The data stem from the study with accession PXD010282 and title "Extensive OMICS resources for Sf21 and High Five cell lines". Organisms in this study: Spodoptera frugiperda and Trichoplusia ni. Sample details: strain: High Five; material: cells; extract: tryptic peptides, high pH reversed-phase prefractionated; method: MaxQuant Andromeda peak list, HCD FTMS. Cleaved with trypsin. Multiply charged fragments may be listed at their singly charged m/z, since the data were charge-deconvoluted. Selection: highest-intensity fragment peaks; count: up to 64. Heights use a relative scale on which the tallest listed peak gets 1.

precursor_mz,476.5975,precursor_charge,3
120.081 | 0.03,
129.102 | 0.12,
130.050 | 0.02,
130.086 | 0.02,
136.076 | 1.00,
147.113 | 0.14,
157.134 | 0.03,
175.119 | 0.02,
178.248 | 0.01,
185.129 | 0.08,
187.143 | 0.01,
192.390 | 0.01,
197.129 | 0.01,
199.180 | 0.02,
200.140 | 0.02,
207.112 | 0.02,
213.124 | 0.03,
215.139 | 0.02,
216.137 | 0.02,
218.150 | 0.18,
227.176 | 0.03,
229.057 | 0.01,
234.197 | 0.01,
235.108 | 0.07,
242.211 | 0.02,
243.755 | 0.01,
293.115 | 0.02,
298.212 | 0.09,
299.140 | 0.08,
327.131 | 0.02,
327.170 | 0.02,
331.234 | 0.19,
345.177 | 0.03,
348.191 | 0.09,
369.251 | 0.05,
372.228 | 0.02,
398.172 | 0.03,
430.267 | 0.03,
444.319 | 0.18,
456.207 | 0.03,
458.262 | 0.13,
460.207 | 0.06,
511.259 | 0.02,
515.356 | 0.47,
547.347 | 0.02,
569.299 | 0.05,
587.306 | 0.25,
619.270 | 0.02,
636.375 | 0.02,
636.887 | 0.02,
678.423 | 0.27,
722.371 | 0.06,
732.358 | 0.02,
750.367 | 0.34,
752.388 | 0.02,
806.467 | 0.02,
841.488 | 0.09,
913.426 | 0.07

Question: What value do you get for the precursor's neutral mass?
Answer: Multiplying (m/z − 1.00728) by 3 gives a neutral mass of 1426.771 Da.

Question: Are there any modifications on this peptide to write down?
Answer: No, there is none to report.

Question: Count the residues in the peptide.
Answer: Residues: 12.

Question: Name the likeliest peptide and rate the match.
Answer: KSEIEYYALLAK
Chance of being right: 99%

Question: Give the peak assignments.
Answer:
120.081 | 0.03 [?],
129.102 | 0.12 [y1-H2O],
130.050 | 0.02 [?],
130.086 | 0.02 [y1-NH3],
136.076 | 1.00 [imm(Y)],
147.113 | 0.14 [y1],
157.134 | 0.03 [internal AL-CO],
175.119 | 0.02 [?],
178.248 | 0.01 [?],
185.129 | 0.08 [internal AL],
187.143 | 0.01 [?],
192.390 | 0.01 [?],
197.129 | 0.01 [?],
199.180 | 0.02 [internal LL-CO],
200.140 | 0.02 [y2-H2O],
207.112 | 0.02 [internal YA-CO],
213.124 | 0.03 [?],
215.139 | 0.02 [?],
216.137 | 0.02 [b2],
218.150 | 0.18 [y2],
227.176 | 0.03 [internal LL],
229.057 | 0.01 [?],
234.197 | 0.01 [?],
235.108 | 0.07 [internal YA],
242.211 | 0.02 [?],
243.755 | 0.01 [?],
293.115 | 0.02 [internal EY],
298.212 | 0.09 [internal ALL],
299.140 | 0.08 [?],
327.131 | 0.02 [?],
327.170 | 0.02 [b3-H2O],
331.234 | 0.19 [y3],
345.177 | 0.03 [b3],
348.191 | 0.09 [internal YAL],
369.251 | 0.05 [internal ALLA],
372.228 | 0.02 [?],
398.172 | 0.03 [internal YYA],
430.267 | 0.03 [a4],
444.319 | 0.18 [y4],
456.207 | 0.03 [?],
458.262 | 0.13 [b4],
460.207 | 0.06 [?],
511.259 | 0.02 [internal YYAL],
515.356 | 0.47 [y5],
547.347 | 0.02 [?],
569.299 | 0.05 [b5-H2O],
587.306 | 0.25 [b5],
619.270 | 0.02 [?],
636.375 | 0.02 [?],
636.887 | 0.02 [?],
678.423 | 0.27 [y6],
722.371 | 0.06 [a6],
732.358 | 0.02 [b6-H2O],
750.367 | 0.34 [b6],
752.388 | 0.02 [?],
806.467 | 0.02 [?],
841.488 | 0.09 [y7],
913.426 | 0.07 [b7]

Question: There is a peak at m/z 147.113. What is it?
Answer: m/z 147.113 is identified as y1, representing the last residue (K), charge 1+.

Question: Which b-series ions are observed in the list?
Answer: b2, b3, b4, b5, b6 and b7.